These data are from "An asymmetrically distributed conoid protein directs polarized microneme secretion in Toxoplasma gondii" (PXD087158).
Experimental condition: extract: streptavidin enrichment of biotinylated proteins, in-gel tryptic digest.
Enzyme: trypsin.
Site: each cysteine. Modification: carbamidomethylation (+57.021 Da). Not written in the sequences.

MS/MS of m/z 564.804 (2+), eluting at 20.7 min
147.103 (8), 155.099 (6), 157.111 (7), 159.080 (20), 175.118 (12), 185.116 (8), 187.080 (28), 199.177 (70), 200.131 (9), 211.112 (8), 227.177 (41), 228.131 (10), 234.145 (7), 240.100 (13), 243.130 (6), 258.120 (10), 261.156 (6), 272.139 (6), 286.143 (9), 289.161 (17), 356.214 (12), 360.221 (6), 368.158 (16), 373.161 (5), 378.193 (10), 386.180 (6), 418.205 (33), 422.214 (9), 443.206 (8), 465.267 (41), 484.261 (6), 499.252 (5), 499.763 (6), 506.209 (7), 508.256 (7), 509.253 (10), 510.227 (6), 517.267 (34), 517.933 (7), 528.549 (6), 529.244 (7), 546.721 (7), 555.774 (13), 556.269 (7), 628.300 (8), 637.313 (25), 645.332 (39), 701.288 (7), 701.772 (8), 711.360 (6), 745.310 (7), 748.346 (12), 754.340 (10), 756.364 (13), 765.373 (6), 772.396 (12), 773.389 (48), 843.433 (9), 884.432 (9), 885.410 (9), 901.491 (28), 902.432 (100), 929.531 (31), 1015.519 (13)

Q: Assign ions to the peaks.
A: 175.12 y1, 289.16 y2, 418.21 y3, 517.27 y4, 645.33 y5, 773.39 y6, 902.43 y7, 1015.52 y8, 508.26 y8^2, 227.18 b2, 356.21 b3, 272.14 y2-NH3, 628.30 y5-NH3, 756.36 y6-NH3, 378.19 y6-H2O^2, 884.43 y7-H2O, 885.41 y7-NH3, 443.21 y7-NH3^2, 499.25 y8-H2O^2, 199.18 a2

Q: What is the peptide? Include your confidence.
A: LLEQQVENR (confident)